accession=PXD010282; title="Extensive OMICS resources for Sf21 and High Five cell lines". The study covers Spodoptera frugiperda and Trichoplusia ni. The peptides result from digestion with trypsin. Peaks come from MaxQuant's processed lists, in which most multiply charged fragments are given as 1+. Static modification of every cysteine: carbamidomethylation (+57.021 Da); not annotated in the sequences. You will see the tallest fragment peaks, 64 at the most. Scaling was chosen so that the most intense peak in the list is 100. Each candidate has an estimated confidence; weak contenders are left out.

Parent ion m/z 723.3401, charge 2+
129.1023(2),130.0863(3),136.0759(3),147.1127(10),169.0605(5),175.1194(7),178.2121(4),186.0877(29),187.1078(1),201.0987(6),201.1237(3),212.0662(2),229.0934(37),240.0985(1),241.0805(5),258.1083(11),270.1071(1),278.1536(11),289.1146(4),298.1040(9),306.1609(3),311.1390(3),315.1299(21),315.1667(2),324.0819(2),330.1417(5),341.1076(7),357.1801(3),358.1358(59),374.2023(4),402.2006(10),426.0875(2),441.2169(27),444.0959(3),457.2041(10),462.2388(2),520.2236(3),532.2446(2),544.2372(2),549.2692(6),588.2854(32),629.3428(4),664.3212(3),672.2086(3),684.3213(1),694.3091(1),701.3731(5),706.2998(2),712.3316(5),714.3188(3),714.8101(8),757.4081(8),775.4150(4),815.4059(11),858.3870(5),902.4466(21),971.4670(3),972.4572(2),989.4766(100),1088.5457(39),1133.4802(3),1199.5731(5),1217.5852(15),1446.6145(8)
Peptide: (carb)-GQEVSSNIFYMK
Conf.: 85%
PTMs: carbamylation on the N-terminus
Formula: C63H96N16O21S
Calculated mass: 1444.6657 Da
Precursor mass error: -0.0 ppm
Explained intensity: 73%
Bonds covered: 10 of 11
Identified fragments: [(129.1023, "y1-H2O+"), (130.0863, "y1-NH3+"), (136.0759, "imm. Y"), (147.1127, "y1+"), (187.1078, "int VS"), (201.0987, "a2+"), (212.0662, "b2-NH3+"), (229.0934, "b2+"), (240.0985, "int QE-H2O"), (258.1083, "int QE"), (278.1536, "y2+"), (289.1146, "int SSN"), (311.1390, "int FY"), (315.1667, "int SNI"), (330.1417, "a3+"), (341.1076, "b3-NH3+"), (357.1801, "int QEV"), (358.1358, "b3+"), (402.2006, "int SSNI"), (441.2169, "y3+"), (457.2041, "b4+"), (462.2388, "int SNIF"), (544.2372, "b5+"), (588.2854, "y4+"), (664.3212, "y11-H2O++"), (701.3731, "y5+"), (815.4059, "y6+"), (902.4466, "y7+"), (971.4670, "y8-H2O+"), (972.4572, "y8-NH3+"), (989.4766, "y8+"), (1088.5457, "y9+"), (1199.5731, "y10-H2O+"), (1217.5852, "y10+")]